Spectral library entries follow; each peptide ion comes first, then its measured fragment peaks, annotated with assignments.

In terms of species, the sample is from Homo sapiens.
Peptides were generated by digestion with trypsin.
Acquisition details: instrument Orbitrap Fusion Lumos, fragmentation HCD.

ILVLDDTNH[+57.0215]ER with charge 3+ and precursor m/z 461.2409
120.0800 (174)
129.1015 (133)
130.0854 (49)
136.0749 (182)
143.0807 (27)
143.1170 (510)
147.1119 (103)
155.1171 (28)
157.1325 (34)
173.1273 (66)
175.1178 (106) y1+
183.1117 (29)
185.1272 (29)
185.1636 (424) int(LV-CO)
197.1274 (37)
199.1791 (857) a2+
200.1377 (47)
201.1220 (78) int(LD-CO)
202.0810 (31)
204.1328 (86)
211.1790 (79)
213.1584 (242) int(LV)
215.1378 (36)
218.1484 (181)
227.1739 (418) b2+
229.1166 (54) int(LD)
233.1632 (46)
237.1338 (34)
256.1638 (58)
256.2003 (346)
261.1578 (35)
282.1791 (31)
284.1955 (47)
304.1589 (92) y2+
317.2163 (43)
326.2414 (27) b3+
328.1854 (52) int(VLD)
333.1752 (41)
338.1801 (61)
357.1675 (96) y5++
407.2260 (97)
412.2085 (75)
413.2429 (26)
414.6803 (143) y6++
416.2847 (33)
433.2518 (27)
439.2280 (28)
443.2582 (26)
449.9040 (214)
472.1936 (355) y7++
490.2954 (61)
496.2405 (28)
498.2411 (43) y3+
500.2776 (40)
506.2662 (31)
509.2396 (74)
509.7398 (86)
520.2238 (47) y8-NH3++
528.7350 (777) y8++
532.7581 (28)
535.2626 (39)
545.3258 (57)
551.2842 (56)
553.2697 (224)
553.7641 (29)
565.7800 (102)
569.2874 (66)
578.2690 (999) y9++
587.3175 (28)
589.3003 (63)
601.2995 (41)
607.3412 (61)
608.8034 (54)
612.2798 (110) y4+
615.3067 (54)
617.8096 (706)
629.3391 (34)
634.8107 (349) y10++
660.3504 (103)
666.3517 (205)
674.3500 (155)
680.3475 (33)
693.4232 (40)
709.3204 (65)
713.3270 (179) y5+
720.4188 (40)
721.3984 (28)
732.3471 (27)
742.4172 (44)
779.4322 (85)
807.4193 (26)
811.3279 (31) y6-NH3+
824.3775 (30)
828.3516 (155) y6+
898.4324 (42)
925.3685 (29) y7-H2O+
926.3485 (71) y7-NH3+
943.3771 (555) y7+
1017.4663 (50)
1056.4600 (323) y8+
Confidence: fairly high

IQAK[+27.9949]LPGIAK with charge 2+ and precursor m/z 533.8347
102.0543 (41)
110.0706 (27)
112.0752 (17)
120.0800 (75)
129.1014 (113) y1-H2O+
130.0853 (26) y1-NH3+
131.1126 (15)
131.1171 (158)
136.0748 (210)
143.1170 (40) int(GI-CO)
147.1117 (64) y1+
155.0810 (17) int(PG)
171.0755 (17)
171.1114 (15) int(GI)
173.1277 (27)
175.1178 (38)
183.1477 (19) int(LP-CO)
185.1637 (31)
186.1221 (16)
193.0962 (18)
197.1268 (25)
200.1017 (17) int(QA)
200.1379 (24) y2-H2O+
201.1221 (40) y2-NH3+
208.0956 (21)
211.1426 (17) int(LP)
213.1585 (21)
214.1537 (37) a2+
215.1374 (34)
216.0961 (20)
217.0811 (24)
218.1485 (58) y2+
221.0833 (17)
225.0408 (15)
225.1220 (112) b2-NH3+
226.0812 (15)
226.1164 (17)
228.1331 (31) int(AK[+27.9949])
239.0930 (37)
242.1485 (420) b2+
243.1326 (23)
244.0917 (31)
249.1585 (21)
265.1167 (17)
268.1638 (15) int(LPG)
270.1801 (19) int(K[+27.9949]L)
277.1524 (17)
288.2000 (16)
293.1127 (20)
303.1750 (15)
313.1856 (60) b3+
330.2128 (24)
331.2032 (51) b6-H2O++
339.1646 (61)
339.2008 (31) int(PGIA)
341.2181 (25) int(AK[+27.9949]L)
356.1903 (17) int(QAK[+27.9949])
358.2129 (16)
361.1487 (19)
374.1710 (17)
380.2211 (17)
388.2523 (22) y4+
413.2617 (33) y8++
418.6973 (17)
433.2124 (49)
448.2229 (15)
451.2634 (25) b4-H2O+
452.2477 (25) b4-NH3+
454.2329 (15)
468.2852 (217)
469.2749 (64) b4+
476.7887 (17)
477.2896 (125) y9++
485.3057 (352) y5+
516.3137 (122)
524.7825 (19)
546.2861 (39)
564.3486 (30) b5-H2O+
582.3553 (31) b5+
598.3895 (137) y6+
603.3510 (54)
608.3746 (41)
633.8056 (21)
661.3995 (146) b6-H2O+
679.4043 (19) b6+
683.3826 (20)
691.3253 (41)
709.3486 (22)
736.4295 (23) b7+
754.4781 (152) y7+
783.3874 (16)
796.4705 (22)
824.4579 (22)
825.5143 (999) y8+
836.3880 (27)
849.5138 (25) b8+
865.4268 (17)
935.4531 (20)
936.5457 (91) y9-NH3+
953.5722 (63) y9+
Confidence: fairly high